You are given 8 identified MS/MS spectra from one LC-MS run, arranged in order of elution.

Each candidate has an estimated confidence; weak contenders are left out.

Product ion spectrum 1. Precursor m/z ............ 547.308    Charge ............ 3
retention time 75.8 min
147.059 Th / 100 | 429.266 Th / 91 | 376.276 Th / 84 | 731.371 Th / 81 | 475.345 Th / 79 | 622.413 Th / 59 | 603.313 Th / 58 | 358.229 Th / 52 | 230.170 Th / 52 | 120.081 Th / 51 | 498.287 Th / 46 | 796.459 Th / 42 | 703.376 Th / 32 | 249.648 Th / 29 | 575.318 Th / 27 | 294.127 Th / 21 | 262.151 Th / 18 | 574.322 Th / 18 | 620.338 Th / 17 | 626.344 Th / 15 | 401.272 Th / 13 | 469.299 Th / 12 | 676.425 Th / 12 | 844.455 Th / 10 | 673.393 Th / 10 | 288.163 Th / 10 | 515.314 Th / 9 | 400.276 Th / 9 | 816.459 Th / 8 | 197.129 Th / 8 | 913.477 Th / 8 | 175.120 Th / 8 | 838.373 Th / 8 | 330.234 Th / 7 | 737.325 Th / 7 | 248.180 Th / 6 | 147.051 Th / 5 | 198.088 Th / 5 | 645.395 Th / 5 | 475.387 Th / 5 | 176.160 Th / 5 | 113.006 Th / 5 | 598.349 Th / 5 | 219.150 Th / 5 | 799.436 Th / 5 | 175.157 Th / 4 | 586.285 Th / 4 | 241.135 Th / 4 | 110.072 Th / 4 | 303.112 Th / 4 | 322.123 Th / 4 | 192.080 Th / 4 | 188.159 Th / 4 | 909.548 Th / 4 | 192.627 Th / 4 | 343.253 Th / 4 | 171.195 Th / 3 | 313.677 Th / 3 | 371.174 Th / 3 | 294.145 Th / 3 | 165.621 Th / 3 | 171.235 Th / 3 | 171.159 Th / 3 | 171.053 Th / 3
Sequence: [+229.1629]-QAC[+71.0371]QIC[+71.0371]FVK[+229.1629] [probable, 90%]
Source protein: Zinc finger CCCH domain-containing protein 7A (ZC3H7A, Q8IWR0)
Protein positions: 444-452
Assigned peaks: 120.081 (immonium F); 230.170 (whole tag); 294.127 (int(C[+71.0371]F-CO)); 303.112 (int(C[+71.0371]Q)); 322.123 (int(C[+71.0371]F)); 330.234 (a1); 358.229 (b1); 376.276 (y1); 401.272 (a2); 429.266 (b2); 475.345 (y2); 575.318 (a3); 586.285 (b3-NH3); 603.313 (b3); 622.413 (y3); 703.376 (a4); 731.371 (b4); 796.459 (y4); 816.459 (a5); 844.455 (b5); 909.548 (y5)

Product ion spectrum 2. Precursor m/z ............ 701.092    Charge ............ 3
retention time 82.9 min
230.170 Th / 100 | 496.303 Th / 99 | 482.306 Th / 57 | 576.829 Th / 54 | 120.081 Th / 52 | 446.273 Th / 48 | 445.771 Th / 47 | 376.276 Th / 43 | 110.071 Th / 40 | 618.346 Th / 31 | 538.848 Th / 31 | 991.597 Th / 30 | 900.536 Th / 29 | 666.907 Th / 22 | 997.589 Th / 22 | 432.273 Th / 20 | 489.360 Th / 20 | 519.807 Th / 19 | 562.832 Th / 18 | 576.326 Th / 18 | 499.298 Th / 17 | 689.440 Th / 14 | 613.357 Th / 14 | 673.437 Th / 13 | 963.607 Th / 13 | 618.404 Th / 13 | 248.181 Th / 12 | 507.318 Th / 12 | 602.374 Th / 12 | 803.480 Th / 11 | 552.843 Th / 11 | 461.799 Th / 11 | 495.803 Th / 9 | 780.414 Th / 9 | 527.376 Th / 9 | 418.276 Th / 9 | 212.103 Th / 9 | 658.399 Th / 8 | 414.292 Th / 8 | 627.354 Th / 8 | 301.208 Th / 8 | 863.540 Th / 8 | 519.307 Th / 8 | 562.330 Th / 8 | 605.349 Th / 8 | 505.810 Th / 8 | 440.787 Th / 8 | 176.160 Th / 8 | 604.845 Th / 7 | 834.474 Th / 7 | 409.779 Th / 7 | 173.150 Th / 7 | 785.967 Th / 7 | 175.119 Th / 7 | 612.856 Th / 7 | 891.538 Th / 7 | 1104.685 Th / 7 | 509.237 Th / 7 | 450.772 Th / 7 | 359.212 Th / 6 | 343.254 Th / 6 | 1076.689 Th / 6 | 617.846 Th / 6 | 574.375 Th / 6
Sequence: [TMT6plex]-EK[TMT6plex]FQIPPNAELK[TMT6plex] [secure, 99%]
Bond coverage: 10 of 11
Source protein: Peptidyl-prolyl cis-trans isomerase FKBP4 (FKBP4, Q02790)
Protein positions: 233-244
Order not fixed by the main ion series: K2-F3
Assigned peaks: 120.081 (immonium F); 230.170 (whole tag); 359.212 (b1); 376.276 (y1); 432.273 (b3++); 450.772 (y6++); 489.360 (y2); 496.303 (b4++); 499.298 (y7++); 509.237 (int(PPNAE)); 552.843 (b5++); 618.404 (y3); 689.440 (y4); 803.480 (y5); 863.540 (b3); 900.536 (y6); 963.607 (a4); 991.597 (b4); 997.589 (y7); 1076.689 (a5); 1104.685 (b5)

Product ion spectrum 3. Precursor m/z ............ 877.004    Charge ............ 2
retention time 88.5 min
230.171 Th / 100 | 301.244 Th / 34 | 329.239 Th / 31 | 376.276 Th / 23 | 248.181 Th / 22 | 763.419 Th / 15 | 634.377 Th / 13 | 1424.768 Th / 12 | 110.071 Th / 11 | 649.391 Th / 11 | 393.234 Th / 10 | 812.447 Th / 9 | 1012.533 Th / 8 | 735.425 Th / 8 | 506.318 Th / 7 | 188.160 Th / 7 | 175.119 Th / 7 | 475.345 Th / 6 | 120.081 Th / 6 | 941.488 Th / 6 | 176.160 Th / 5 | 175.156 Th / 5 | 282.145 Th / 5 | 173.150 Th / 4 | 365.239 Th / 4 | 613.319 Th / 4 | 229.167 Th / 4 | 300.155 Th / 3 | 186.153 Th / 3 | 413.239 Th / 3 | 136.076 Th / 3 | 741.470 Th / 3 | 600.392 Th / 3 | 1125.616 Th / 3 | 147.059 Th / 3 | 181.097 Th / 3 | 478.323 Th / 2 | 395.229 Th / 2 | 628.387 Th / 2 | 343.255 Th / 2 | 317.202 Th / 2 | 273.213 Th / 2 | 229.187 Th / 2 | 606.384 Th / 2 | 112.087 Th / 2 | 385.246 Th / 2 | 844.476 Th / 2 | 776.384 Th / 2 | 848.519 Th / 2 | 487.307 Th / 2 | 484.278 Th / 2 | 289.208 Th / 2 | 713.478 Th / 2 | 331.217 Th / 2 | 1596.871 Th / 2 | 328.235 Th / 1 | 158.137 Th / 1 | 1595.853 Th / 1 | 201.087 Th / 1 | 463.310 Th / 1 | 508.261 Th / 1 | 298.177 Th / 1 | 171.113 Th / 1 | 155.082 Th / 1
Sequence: [+229.1629]-VPTTLAEYC[+71.0371]VK[+229.1629] [probable, 90%]
Source protein: Ubiquitin-conjugating enzyme E2 R1 (CDC34, P49427)
Protein positions: 183-193
Assigned peaks: 136.076 (immonium Y); 230.171 (whole tag); 282.145 (int(PTT-H2O)); 300.155 (int(PTT)); 301.244 (a1); 329.239 (b1); 376.276 (y1); 413.239 (int(PTTL)); 475.345 (y2); 484.278 (int(PTTLA)); 600.392 (a4); 613.319 (int(PTTLAE)); 628.387 (b4); 649.391 (y3); 713.478 (a5); 741.470 (b5); 812.447 (y4); 1012.533 (y6); 1125.616 (y7); 1424.768 (y10)

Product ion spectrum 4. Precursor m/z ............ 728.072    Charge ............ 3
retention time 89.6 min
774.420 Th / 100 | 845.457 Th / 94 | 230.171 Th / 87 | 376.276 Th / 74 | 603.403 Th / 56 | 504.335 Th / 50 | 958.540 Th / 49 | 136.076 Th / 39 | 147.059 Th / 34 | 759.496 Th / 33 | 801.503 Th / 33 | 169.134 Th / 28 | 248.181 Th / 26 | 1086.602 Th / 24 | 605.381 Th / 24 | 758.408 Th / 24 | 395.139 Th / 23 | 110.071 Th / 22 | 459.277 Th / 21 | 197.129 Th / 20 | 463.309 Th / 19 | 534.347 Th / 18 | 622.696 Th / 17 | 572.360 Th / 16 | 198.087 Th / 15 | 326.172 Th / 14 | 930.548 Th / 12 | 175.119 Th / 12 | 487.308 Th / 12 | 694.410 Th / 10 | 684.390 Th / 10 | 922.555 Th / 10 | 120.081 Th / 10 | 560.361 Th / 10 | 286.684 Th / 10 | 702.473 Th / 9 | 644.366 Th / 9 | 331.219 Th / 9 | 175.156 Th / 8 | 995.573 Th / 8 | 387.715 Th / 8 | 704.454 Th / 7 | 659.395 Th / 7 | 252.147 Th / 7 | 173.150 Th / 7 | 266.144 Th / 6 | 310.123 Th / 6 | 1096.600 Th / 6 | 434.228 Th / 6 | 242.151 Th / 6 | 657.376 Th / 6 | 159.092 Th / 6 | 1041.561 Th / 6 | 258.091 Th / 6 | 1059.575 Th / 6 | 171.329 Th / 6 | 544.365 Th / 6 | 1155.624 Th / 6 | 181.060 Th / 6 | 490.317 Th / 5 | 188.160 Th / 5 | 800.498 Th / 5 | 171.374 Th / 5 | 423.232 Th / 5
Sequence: [+229.1629]-TQLSDAIQC[+71.0371]YGVVQK[+229.1629] [probable, 90%]
Source protein: t-SNARE domain-containing protein 1 (TSNARE1, Q96NA8)
Protein positions: 344-358
Assigned peaks: 136.076 (immonium Y); 230.171 (whole tag); 242.151 (int(QL)); 331.219 (b1); 376.276 (y1); 395.139 (int(C[+71.0371]YG)); 459.277 (b2); 487.308 (y2-NH3); 504.335 (y2); 544.365 (a3); 572.360 (b3); 603.403 (y3); 659.395 (b4); 702.473 (y4); 759.496 (y5); 774.420 (b5); 845.457 (b6); 922.555 (y6); 930.548 (a7); 958.540 (b7); 1086.602 (b8); 1096.600 (y7)

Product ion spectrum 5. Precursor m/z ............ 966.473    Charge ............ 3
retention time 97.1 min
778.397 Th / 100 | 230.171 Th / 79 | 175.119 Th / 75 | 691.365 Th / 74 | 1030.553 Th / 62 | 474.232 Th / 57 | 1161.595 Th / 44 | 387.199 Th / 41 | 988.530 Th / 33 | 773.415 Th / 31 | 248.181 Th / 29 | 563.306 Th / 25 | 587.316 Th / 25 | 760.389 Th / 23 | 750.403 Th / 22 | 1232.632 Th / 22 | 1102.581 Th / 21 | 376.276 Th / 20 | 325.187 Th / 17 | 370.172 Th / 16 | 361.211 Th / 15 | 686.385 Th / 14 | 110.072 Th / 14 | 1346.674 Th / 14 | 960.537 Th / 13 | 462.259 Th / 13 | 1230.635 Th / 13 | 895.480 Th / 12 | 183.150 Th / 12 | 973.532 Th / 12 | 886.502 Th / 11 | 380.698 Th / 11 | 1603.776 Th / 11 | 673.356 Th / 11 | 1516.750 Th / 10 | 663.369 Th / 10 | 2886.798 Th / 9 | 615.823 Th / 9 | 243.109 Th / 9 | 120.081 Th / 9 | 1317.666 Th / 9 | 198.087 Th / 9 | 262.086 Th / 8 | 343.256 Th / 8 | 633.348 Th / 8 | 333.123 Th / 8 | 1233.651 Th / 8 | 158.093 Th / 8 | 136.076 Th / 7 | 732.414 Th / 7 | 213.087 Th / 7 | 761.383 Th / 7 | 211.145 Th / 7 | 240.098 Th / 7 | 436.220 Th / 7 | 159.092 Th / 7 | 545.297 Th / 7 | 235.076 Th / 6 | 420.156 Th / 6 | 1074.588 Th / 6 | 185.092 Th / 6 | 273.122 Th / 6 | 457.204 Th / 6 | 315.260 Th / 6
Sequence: [TMT6plex]-MTTQSPLNQSSM[Oxidation]NAMGSLSVLSPDR [secure, 99%]
Bond coverage: 21 of 24
Source protein: Stalled ribosome sensor GCN1 (GCN1, Q92616)
Protein positions: 713-737
Order not fixed by the main ion series: P6-L7, S11-M12, P23-D24
Assigned peaks: 158.093 (y1-NH3); 175.119 (y1); 183.150 (int(PL-CO)); 185.092 (int(SP)); 211.145 (int(PL)); 213.087 (int(PD)); 230.171 (whole tag); 235.076 (int(SM[Oxidation])); 243.109 (int(NQ)); 262.086 (int(M[Oxidation]N)); 273.122 (y2-NH3); 325.187 (int(PLN)); 333.123 (int(M[Oxidation]NA)); 361.211 (b1); 370.172 (y3-NH3); 387.199 (y3); 420.156 (int(SM[Oxidation]NA)); 457.204 (y4-NH3); 462.259 (b2); 474.232 (y4); 545.297 (b3-H2O); 563.306 (b3); 587.316 (y5); 663.369 (a4); 673.356 (b4-H2O); 686.385 (y6); 691.365 (b4); 750.403 (a5); 760.389 (b5-H2O); 773.415 (y7); 778.397 (b5); 886.502 (y8); 960.537 (a7); 973.532 (y9); 988.530 (b7); 1030.553 (y10); 1074.588 (a8); 1102.581 (b8); 1161.595 (y11); 1230.635 (b9); 1232.632 (y12); 1317.666 (b10); 1346.674 (y13); 1516.750 (y15-CH4SO); 1603.776 (y16-CH4SO)

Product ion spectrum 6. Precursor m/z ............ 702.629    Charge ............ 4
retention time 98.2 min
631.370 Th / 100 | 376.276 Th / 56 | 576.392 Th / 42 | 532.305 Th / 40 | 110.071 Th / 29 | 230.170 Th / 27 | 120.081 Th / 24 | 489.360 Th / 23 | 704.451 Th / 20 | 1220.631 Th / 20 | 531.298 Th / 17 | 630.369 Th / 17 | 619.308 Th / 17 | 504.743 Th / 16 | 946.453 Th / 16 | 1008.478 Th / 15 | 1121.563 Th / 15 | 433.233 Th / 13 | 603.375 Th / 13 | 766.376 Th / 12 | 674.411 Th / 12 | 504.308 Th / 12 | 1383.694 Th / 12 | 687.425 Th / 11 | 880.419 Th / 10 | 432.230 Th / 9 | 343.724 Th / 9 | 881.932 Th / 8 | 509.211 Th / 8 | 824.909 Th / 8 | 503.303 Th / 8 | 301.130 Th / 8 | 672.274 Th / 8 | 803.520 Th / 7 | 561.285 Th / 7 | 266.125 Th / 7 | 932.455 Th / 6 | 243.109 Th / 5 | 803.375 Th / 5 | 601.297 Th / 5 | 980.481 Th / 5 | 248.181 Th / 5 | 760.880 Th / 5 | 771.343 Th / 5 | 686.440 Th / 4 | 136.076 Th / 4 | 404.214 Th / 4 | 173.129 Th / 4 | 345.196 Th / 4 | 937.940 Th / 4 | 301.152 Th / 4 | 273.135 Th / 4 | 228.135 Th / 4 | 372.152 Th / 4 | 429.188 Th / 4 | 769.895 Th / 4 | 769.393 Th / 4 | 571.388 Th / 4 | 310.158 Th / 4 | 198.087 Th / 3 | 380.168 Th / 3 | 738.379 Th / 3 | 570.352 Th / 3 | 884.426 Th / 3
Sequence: [+229.1629]-C[+71.0371]QSFNQLVYHQNEIVQSLK[+229.1629] [probable, 90%]
Source protein: Small subunit processome component 20 homolog (UTP20, O75691)
Protein positions: 75-93
Assigned peaks: 110.071 (immonium H); 120.081 (immonium F); 136.076 (immonium Y); 228.135 (int(VQ)); 230.170 (whole tag); 243.109 (int(NQ)); 266.125 (int(HQ)); 273.135 (int(YH-CO)); 301.130 (int(YH)); 343.724 (y4-H2O++); 372.152 (int(QNE)); 376.276 (y1); 380.168 (int(HQN)); 404.214 (b1); 429.188 (int(YHQ)); 489.360 (y2); 509.211 (int(HQNE)); 576.392 (y3); 601.297 (b3-H2O); 619.308 (b3); 686.440 (y4-H2O); 687.425 (y4-NH3); 704.451 (y4); 738.379 (a4); 760.880 (b10++); 766.376 (b4); 803.520 (y5); 824.909 (b11++); 880.419 (b5); 881.932 (b12++); 937.940 (b13-NH3++); 946.453 (b13++); 980.481 (a6); 1008.478 (b6); 1121.563 (b7); 1220.631 (b8); 1383.694 (b9)

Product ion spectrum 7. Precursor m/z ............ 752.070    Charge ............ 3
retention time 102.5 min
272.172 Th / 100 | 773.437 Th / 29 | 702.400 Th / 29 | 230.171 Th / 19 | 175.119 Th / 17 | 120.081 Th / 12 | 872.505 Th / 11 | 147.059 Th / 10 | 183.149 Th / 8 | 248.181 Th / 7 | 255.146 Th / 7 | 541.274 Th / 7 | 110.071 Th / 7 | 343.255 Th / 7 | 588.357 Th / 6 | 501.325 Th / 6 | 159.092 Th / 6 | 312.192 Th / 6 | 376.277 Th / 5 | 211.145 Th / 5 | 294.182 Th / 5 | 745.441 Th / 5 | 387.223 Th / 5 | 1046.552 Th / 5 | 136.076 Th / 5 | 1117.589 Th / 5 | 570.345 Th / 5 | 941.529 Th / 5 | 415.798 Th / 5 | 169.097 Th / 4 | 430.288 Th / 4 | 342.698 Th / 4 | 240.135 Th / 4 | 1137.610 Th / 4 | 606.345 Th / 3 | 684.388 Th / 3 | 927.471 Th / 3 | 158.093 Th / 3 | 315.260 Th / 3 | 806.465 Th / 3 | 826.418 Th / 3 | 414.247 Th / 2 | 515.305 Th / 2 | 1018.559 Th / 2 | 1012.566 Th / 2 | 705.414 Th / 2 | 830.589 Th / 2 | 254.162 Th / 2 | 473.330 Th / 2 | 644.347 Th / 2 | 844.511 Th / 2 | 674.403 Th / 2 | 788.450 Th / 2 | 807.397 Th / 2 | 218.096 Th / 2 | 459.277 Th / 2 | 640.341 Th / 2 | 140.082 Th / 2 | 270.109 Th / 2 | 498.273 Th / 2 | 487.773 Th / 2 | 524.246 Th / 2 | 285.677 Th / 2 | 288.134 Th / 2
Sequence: [+229.1629]-ISASNAVC[+71.0371]APLTWVPGDPR [probable, 90%]
Source protein: Mediator of RNA polymerase II transcription subunit 4 (MED4, Q9NPJ6)
Protein positions: 155-173
Assigned peaks: 158.093 (y1-NH3); 159.092 (immonium W); 169.097 (int(AP)); 175.119 (y1); 183.149 (int(PL-CO)); 211.145 (int(PL)); 230.171 (whole tag); 254.162 (y2-H2O); 255.146 (y2-NH3); 270.109 (int(PGD)); 272.172 (y2); 288.134 (int(TW)); 294.182 (int(PLT-H2O)); 312.192 (int(PLT)); 315.260 (a1); 343.255 (b1); 430.288 (b2); 473.330 (a3); 498.273 (int(PLTW)); 501.325 (b3); 524.246 (y5-NH3); 541.274 (y5); 570.345 (b4-H2O); 588.357 (b4); 640.341 (y6); 674.403 (a5); 684.388 (b5-H2O); 702.400 (b5); 745.441 (a6); 773.437 (b6); 826.418 (y7); 844.511 (a7); 872.505 (b7); 927.471 (y8); 1018.559 (a8); 1046.552 (b8); 1117.589 (b9); 1137.610 (y10)

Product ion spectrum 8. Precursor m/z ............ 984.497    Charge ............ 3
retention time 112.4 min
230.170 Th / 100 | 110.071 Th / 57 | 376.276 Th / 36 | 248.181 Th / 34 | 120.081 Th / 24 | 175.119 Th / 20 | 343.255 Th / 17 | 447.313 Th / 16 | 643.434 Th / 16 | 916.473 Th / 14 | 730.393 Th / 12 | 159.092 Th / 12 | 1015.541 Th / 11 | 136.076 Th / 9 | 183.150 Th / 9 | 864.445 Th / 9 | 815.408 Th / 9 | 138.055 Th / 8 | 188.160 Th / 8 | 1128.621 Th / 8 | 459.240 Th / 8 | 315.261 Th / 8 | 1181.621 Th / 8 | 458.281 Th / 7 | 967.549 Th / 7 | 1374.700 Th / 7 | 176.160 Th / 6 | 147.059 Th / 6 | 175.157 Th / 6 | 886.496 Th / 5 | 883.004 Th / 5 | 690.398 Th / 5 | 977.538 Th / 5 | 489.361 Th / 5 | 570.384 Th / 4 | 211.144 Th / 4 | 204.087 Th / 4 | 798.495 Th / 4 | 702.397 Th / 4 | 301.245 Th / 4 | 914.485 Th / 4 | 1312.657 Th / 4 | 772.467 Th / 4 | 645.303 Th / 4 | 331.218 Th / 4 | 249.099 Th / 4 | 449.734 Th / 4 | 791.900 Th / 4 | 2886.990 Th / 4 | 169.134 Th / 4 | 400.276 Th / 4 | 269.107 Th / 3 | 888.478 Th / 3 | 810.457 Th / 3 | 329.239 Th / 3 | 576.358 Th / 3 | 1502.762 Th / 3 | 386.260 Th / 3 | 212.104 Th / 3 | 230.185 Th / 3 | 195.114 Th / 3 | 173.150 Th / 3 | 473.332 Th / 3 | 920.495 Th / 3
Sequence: [+229.1629]-LDNGTWVLMDQHMGFLC[+71.0371]NEAK[+229.1629] [probable, 90%]
Source protein: DNA dC->dU-editing enzyme APOBEC-3B (APOBEC3B, Q9UH17)
Protein positions: 223-243
Assigned peaks: 110.071 (immonium H); 120.081 (immonium F); 159.092 (immonium W); 230.170 (whole tag); 269.107 (int(HM)); 315.261 (a1); 343.255 (b1); 376.276 (y1); 447.313 (y2); 458.281 (b2); 576.358 (y3); 690.398 (y4); 702.397 (a5); 730.393 (b5); 864.445 (y5); 888.478 (a6); 916.473 (b6); 977.538 (y6); 1015.541 (b7); 1128.621 (b8); 1181.621 (y8); 1312.657 (y9); 1374.700 (b10); 1502.762 (b11)

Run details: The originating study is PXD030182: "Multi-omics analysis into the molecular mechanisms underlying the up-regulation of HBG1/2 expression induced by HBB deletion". The sample is from Homo sapiens. Conditions of this sample: strain: HUDEP2; material: cells; mixed conditions: wild type and HBB knockout. The protease here was trypsin. The spectra come from LTQ Orbitrap, and fragmentation was by HCD.